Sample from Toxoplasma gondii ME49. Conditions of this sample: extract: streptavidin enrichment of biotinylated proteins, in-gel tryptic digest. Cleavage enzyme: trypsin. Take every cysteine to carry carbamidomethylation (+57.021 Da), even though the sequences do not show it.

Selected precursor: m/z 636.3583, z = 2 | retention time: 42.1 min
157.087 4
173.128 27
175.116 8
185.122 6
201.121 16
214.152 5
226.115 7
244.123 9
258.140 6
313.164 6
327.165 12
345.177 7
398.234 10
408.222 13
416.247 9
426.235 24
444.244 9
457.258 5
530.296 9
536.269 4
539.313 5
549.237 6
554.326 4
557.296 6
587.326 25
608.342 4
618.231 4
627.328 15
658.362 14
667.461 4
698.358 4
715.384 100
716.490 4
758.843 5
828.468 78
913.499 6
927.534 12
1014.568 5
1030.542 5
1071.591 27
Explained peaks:
173.128	a2+
175.116	y1+
201.121	b2+
327.165	b4-H2O+
345.177	b4+
416.247	a5+
426.235	b5-H2O+
444.244	b5+
539.313	b6-H2O+
587.326	y6+
658.362	y7+
698.358	y8-NH3+
715.384	y8+
828.468	y9+
927.534	y10+
1014.568	y11+
1071.591	y12+
Assignment: SIGSVIGAGGANLR
How sure: 99%
Modifications: none
Elemental formula: C53H94N18O18
Error: +2.1 ppm
Intensity explained: 72%
Taxon: Toxoplasma gondii
Measured neutral mass: 1270.702 Da